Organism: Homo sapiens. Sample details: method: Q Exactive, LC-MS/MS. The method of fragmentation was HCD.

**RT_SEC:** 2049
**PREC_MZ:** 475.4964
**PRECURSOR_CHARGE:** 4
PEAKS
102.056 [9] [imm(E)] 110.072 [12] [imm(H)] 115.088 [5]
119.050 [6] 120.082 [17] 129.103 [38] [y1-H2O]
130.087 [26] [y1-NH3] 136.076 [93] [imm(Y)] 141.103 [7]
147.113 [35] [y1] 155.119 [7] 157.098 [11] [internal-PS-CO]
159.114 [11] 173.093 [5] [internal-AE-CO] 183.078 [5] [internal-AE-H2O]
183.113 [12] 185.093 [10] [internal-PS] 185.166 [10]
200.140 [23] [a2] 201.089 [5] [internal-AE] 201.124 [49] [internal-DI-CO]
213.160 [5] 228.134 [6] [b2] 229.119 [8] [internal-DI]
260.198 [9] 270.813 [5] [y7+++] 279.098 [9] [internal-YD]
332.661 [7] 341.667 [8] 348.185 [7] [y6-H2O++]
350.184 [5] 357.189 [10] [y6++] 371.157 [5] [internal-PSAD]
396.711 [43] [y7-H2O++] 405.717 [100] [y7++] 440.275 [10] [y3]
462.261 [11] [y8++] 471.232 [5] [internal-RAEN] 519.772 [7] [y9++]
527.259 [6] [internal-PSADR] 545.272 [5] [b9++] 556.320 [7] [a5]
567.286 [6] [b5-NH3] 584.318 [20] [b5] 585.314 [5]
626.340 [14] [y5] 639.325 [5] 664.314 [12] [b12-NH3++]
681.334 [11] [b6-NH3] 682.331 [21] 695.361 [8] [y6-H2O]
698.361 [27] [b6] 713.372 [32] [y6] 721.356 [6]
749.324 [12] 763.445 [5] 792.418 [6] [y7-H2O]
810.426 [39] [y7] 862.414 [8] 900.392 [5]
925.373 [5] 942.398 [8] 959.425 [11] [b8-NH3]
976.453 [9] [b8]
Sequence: NLRAENYDIPSADRHK (prob. 99%)
PTMs: none
Formula: C80H127N27O27
Theoretical neutral mass: 1897.9395 Da
Observed mass: 1897.956 Da